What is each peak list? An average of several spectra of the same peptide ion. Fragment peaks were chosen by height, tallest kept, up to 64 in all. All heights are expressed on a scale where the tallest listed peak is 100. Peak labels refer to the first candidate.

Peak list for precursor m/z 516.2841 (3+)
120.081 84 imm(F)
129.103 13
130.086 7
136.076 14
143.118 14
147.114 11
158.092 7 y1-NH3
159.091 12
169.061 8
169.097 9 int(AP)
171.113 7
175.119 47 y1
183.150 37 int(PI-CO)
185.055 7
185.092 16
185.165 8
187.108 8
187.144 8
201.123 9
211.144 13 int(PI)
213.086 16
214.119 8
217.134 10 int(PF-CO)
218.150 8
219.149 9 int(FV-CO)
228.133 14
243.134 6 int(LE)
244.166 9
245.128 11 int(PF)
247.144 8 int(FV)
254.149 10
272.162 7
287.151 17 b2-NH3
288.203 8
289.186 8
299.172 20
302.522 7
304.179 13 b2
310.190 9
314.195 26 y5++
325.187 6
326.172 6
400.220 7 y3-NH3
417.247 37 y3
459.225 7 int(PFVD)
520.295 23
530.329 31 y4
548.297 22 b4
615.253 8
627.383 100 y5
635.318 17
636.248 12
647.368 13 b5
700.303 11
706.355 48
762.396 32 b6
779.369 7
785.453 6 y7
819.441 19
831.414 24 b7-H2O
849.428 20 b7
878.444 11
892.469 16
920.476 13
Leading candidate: FRPFVDSAPILER (firm)
Explained intensity: 56%
Cleavages seen: 9 of 12
Protein: Epoxyqueuosine reductase (queG, P39288)
Residues: 134-146
Taxon: Escherichia coli
Order not shown by the fragments: F1-R2, P3-F4, L11-E12

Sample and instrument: The sample was sourced from Escherichia coli. Precursors were fragmented using HCD.